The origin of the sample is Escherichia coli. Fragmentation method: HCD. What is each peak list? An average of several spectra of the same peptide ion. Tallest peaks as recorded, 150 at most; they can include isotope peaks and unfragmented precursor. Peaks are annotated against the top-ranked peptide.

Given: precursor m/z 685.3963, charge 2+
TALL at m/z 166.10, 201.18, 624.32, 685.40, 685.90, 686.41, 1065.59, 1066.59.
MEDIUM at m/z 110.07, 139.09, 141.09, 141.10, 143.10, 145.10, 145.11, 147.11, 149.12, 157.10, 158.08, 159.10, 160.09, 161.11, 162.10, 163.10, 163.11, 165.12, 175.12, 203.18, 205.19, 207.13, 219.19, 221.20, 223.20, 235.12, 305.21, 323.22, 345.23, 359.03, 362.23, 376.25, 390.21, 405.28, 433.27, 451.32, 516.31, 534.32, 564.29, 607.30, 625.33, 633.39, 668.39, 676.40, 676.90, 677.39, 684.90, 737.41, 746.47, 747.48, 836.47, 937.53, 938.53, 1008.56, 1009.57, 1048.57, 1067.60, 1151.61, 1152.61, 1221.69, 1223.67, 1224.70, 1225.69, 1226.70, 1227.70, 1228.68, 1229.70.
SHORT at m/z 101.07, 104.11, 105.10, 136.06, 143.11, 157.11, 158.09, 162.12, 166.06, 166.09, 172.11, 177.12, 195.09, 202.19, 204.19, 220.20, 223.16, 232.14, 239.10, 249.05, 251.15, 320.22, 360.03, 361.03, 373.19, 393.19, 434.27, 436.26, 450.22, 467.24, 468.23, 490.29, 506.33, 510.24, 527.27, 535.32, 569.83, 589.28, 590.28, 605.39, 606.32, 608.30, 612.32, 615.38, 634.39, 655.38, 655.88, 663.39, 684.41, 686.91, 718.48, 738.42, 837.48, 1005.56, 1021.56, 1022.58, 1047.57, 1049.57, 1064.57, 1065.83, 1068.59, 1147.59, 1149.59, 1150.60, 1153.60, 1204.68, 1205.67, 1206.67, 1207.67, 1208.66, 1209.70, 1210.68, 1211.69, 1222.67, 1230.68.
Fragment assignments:
175.12: y1 +R
232.14: y2 +G
390.21: y4 +GT
527.27: y5 +H
624.32: y6 +P
737.41: y7 +L
836.47: y8 +V
937.53: y9 +T
1008.56: y10 +A
362.23: b1 +[iTRAQ8plex]-G
433.27: b2 +A
534.32: b3 +T
633.39: b4 +V
746.47: b5 +L
569.83: b9(2+)
157.11: y1-H2O
158.09: y1-NH3
373.19: y4-NH3
510.24: y5-NH3
606.32: y6-H2O
607.30: y6-NH3
516.31: b3-H2O
615.38: b4-H2O
405.28: a2
506.33: a3
605.39: a4
718.48: a5
676.40: parent-H2O(2+)
676.90: parent-NH3(2+)
685.40: parent(2+)
393.19: internal PHGT
450.22: internal PHGTG
110.07: imm(H)
305.21: whole tag
434.27: b2+i
535.32: b3+i
608.30: y6-NH3+i
625.33: y6+i
634.39: b4+i
677.39: parent-NH3(2+)+i
685.90: parent(2+)+i
686.41: parent(2+)+2i
686.91: parent(2+)+3i
738.42: y7+i
747.48: b5+i
837.48: y8+i
938.53: y9+i
1009.57: y10+i
Peptide matches:
- [iTRAQ8plex]-GATVLPHGTGR, 99%
Modifications: an iTRAQ 8-plex tag on the N-terminus
Formula: C52[13C]7H100N19[15N]O17
Theoretical neutral mass: 1368.7781 Da
Share of listed intensity explained: 41%
Bond coverage: 9 of 10